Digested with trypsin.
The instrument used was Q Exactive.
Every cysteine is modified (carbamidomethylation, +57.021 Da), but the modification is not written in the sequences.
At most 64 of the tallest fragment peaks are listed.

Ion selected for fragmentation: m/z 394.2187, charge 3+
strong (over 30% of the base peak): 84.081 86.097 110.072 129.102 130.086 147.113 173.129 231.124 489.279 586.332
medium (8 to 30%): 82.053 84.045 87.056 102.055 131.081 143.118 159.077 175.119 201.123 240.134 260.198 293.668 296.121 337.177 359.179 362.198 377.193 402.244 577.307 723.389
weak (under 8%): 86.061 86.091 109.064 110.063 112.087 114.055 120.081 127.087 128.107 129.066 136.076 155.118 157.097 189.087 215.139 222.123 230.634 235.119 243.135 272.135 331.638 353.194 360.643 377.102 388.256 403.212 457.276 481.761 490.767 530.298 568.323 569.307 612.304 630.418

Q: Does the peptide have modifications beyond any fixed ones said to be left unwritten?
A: The answer is no.

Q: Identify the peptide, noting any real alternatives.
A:
1. SLEKHPSLNR [secure]

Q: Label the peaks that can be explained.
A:
84.045 → immonium E-H2O
84.081 → immonium K-NH3
86.097 → immonium L/I
87.056 → immonium N
102.055 → immonium E
110.072 → immonium H
112.087 → immonium R-NH3
173.129 → a2
175.119 → y1
201.123 → b2
215.139 → int. LE-CO
235.119 → int. HP
243.135 → int. LE
272.135 → y2-NH3
293.668 → y5(2+)
353.194 → y6-H2O(2+)
362.198 → y6(2+)
402.244 → y3
481.761 → y8-H2O(2+)
489.279 → y4
490.767 → y8(2+)
568.323 → y5-H2O
569.307 → y5-NH3
577.307 → b5-H2O
586.332 → y5
723.389 → y6

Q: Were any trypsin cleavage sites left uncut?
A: After K4; 1 in total.

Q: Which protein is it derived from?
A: MIF4G domain-containing protein (DPMN_091573, A0A9D4L1U4), residues 280 to 289.

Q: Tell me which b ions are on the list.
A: b2.